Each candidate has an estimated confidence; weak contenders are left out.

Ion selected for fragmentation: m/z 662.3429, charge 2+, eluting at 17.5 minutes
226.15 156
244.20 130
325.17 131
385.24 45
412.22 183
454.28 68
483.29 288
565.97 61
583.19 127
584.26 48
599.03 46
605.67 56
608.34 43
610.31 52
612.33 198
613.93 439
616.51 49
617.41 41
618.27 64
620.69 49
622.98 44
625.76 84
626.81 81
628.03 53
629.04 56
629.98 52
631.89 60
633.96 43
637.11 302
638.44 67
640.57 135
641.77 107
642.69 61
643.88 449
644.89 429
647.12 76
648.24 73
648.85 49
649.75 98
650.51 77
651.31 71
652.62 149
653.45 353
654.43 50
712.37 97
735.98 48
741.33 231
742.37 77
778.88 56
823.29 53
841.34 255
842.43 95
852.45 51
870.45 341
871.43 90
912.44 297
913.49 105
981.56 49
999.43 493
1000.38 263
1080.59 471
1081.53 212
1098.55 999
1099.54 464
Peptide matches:
  PKVEEEEAPAPK (0.99)
Elemental formula: C58H94N14O21
Calculated monoisotopic mass: 1322.6718 Da
Intensity explained: 65%
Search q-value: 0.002
Observed mass: 1322.671 Da
Specificity: one end was not made by the enzyme
Order not shown by the fragments: P9-A10, P11-K12
Peak assignments: {"b2": 226.15, "y2": 244.20, "b3": 325.17, "y4": 412.22, "b4": 454.28, "y5": 483.29, "b5": 583.19, "b5 isotope": 584.26, "y6": 612.33, "y11++": 613.93, "prec-H2O++": 653.45, "b6": 712.37, "y7": 741.33, "y7 isotope": 742.37, "b7-H2O": 823.29, "b7": 841.34, "b7 isotope": 842.43, "y8-H2O": 852.45, "y8": 870.45, "y8 isotope": 871.43, "b8": 912.44, "b8 isotope": 913.49, "y9": 999.43, "y9 isotope": 1000.38, "b10": 1080.59, "y10": 1098.55, "y10 isotope": 1099.54}

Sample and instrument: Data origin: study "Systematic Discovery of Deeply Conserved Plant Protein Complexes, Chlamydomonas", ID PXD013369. The material is from Chlamydomonas reinhardtii. Sample conditions: run type: fraction series; material: whole cells; fraction: 50. Digestion of the proteins employed trypsin. How were the ions fragmented? By CID. The fragment scans are low resolution (about ±0.5 m/z).